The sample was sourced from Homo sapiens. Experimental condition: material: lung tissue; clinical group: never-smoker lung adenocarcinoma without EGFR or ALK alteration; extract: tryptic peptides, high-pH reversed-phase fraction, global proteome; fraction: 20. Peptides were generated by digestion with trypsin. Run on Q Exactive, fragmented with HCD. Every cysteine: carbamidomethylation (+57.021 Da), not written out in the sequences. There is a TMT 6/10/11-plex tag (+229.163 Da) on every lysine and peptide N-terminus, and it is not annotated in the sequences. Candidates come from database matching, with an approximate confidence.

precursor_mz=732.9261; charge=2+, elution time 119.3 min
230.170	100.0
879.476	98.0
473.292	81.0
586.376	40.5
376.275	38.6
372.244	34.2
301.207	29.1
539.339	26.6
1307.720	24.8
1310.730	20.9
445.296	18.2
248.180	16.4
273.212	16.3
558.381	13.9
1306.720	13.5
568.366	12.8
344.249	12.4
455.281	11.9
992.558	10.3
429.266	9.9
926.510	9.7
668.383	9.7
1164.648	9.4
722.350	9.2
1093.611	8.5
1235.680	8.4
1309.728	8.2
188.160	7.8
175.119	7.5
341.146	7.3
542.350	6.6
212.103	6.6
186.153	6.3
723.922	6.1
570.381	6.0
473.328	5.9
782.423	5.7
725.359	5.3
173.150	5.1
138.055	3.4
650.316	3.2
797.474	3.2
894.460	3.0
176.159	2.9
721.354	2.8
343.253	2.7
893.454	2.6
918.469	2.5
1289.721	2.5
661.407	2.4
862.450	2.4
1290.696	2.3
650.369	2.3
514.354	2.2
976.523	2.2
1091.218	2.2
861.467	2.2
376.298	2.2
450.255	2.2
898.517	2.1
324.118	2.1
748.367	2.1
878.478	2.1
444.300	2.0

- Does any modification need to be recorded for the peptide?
  No reportable modification.

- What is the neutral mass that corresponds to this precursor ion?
  1463.838 Da, obtained as 2 × (m/z − 1.00728).

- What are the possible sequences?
  AATLPNEYK, 99%

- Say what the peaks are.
  212.103,internal PN
230.170,intact tag
273.212,a1
301.207,b1
341.146,internal PNE
344.249,a2
372.244,b2
376.275,y1
445.296,a3
455.281,b3-H2O
473.292,b3
539.339,y2
558.381,a4
568.366,b4-H2O
586.376,b4
650.369,y3-H2O
668.383,y3
723.922,p-H2O++
782.423,y4
797.474,b6
861.467,y5-H2O
862.450,y5-NH3
879.476,y5
898.517,a7
926.510,b7
992.558,y6
1093.611,y7
1164.648,y8

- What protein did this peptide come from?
  Ral GTPase-activating protein subunit alpha-2 (RALGAPA2, Q2PPJ7), residues 1001 to 1009.

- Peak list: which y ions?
  y1, y2, y3, y4, y5, y6, y7 and y8.